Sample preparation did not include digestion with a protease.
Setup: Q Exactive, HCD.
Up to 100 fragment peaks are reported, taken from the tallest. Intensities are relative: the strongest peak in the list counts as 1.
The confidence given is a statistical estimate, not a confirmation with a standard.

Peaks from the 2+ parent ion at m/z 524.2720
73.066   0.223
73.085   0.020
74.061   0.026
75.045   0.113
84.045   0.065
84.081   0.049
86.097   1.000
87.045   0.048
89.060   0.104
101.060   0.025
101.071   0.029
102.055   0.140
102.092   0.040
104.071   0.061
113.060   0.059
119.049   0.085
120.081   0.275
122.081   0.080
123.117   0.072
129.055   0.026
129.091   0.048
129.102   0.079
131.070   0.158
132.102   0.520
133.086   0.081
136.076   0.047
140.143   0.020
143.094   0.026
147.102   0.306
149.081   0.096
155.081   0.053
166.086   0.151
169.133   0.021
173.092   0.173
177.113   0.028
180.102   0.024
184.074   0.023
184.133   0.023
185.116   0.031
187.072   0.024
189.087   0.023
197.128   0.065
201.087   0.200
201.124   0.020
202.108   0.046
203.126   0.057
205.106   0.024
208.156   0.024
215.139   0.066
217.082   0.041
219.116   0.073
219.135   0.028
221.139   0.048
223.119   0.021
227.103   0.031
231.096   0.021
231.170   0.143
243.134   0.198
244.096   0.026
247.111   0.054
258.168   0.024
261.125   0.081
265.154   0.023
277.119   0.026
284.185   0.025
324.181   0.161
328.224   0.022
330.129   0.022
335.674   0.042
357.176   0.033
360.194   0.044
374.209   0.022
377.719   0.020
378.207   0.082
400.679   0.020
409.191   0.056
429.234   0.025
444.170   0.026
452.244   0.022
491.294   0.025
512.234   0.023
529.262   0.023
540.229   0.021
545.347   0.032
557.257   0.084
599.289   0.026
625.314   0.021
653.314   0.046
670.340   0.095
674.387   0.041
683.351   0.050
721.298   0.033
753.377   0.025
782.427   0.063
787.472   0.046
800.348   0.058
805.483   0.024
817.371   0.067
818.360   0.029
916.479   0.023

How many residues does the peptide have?
It contains 9 residues.

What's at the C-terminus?
L/I, leucine or isoleucine.

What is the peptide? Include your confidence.
- AEENLLM(+15.99)VL, 99%

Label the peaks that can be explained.
y1 132.102; y2 231.170; y3 378.207; y4 491.294; b2 201.087; b3 330.129; b4 444.170; b5 557.257; b6 670.340; b7 817.371; y3-H2O 360.194; b5-NH3 540.229; b6-NH3 653.314; b7-CH4SO 753.377; b7-NH3 800.348; a2 173.092; a5 529.262; internal ENL 357.176; internal LLM(+15.99) 374.209; immonium E-H2O 84.045; immonium L/I 86.097; immonium E 102.055